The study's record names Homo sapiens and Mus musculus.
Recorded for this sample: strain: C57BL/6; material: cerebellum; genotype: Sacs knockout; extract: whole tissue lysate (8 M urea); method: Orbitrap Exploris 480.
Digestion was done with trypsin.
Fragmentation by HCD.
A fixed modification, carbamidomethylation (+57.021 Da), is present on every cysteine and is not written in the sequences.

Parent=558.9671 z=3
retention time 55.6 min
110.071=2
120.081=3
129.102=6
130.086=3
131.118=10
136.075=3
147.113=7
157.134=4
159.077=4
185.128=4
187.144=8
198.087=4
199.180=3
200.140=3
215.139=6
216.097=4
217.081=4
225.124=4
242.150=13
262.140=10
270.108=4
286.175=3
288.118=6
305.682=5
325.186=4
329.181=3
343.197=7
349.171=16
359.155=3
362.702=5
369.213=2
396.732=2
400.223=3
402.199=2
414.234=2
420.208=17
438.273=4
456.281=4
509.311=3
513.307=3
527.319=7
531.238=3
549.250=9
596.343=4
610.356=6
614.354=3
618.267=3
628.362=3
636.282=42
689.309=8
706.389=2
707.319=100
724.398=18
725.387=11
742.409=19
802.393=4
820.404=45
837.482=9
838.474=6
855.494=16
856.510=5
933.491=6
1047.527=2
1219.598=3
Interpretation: LQTLATNLLASEASDK (99%)
PTMs: none | Formula: C71H123N19O27 | Monoisotopic mass: 1673.8836 Da | Error: -2.5 ppm | Share of listed intensity explained: 87% | Stretches of unproven order: L1-Q2
Annotated peaks: 147.113 -> y1; 262.140 -> y2; 349.171 -> y3; 420.208 -> y4; 549.250 -> y5; 636.282 -> y6; 707.319 -> y7; 820.404 -> y8; 933.491 -> y9; 1047.527 -> y10; 242.150 -> b2; 343.197 -> b3; 456.281 -> b4; 527.319 -> b5; 628.362 -> b6; 742.409 -> b7; 855.494 -> b8; 129.102 -> y1-18; 130.086 -> y1-17; 402.199 -> y4-18; 531.238 -> y5-18; 618.267 -> y6-18; 689.309 -> y7-18; 802.393 -> y8-18; 225.124 -> b2-17; 325.186 -> b3-18; 438.273 -> b4-18; 509.311 -> b5-18; 610.356 -> b6-18; 724.398 -> b7-18; 725.387 -> b7-17; 837.482 -> b8-18; 157.134 -> LA-28 internal; 159.077 -> AS internal; 185.128 -> LA internal; 187.144 -> TL-28 internal; 198.087 -> TN-18 internal; 215.139 -> TL internal; 216.097 -> TN internal; 217.081 -> SE internal; 270.108 -> ASE-18 internal; 286.175 -> TLA internal; 288.118 -> ASE internal; 329.181 -> TNL internal; 359.155 -> ASEA internal; 414.234 -> QTLA internal